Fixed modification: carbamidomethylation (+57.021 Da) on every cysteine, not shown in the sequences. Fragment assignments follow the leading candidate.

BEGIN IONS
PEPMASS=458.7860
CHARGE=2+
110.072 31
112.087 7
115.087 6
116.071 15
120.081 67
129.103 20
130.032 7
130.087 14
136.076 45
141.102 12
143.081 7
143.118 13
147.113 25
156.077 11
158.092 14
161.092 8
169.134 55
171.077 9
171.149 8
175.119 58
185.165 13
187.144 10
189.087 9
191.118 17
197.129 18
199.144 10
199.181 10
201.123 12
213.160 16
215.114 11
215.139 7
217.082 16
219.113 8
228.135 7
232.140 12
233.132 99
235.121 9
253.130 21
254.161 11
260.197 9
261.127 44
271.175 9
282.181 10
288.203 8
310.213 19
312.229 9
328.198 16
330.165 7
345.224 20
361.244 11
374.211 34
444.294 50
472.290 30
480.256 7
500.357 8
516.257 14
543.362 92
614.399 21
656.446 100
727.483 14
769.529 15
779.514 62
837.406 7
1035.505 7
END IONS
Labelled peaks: y1 (175.119), y2 (232.140), y3 (345.224), y4 (444.294), y5 (543.362), y6 (656.446), y7 (769.529), b2 (261.127), b3 (374.211), y1-NH3 (158.092), y2-NH3 (215.114), y3-NH3 (328.198), b2-CH4SO (197.129), b3-CH4SO (310.213), a2 (233.132), internal VV-CO (171.149), internal LV-CO (185.165), internal VV (199.144), internal LV (213.160), internal LVV (312.229), R-NH3 immonium (112.087)
Proposed sequence: M(ox)LLVVLGR, confident, 99%
Precursor error: -0.1 ppm; Share of listed intensity explained: 48%; Bonds covered: 7 of 7; From protein: Piwi-like protein Siwi (LOC118265711, A0A2H1VJ96); Residues: 587-594; Neutral mass: 915.557 Da; Termini: one end was not made by the enzyme; Stretches of unproven order: none

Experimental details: Organisms in this study: Spodoptera frugiperda and Trichoplusia ni. Experimental condition: strain: Sf21; material: cells; extract: tryptic peptides, high pH reversed-phase prefractionated; method: MaxQuant Andromeda peak list, HCD FTMS. The proteins were cleaved with trypsin. Processing: isotope clusters collapsed and converted to charge 1; other peaks left as measured.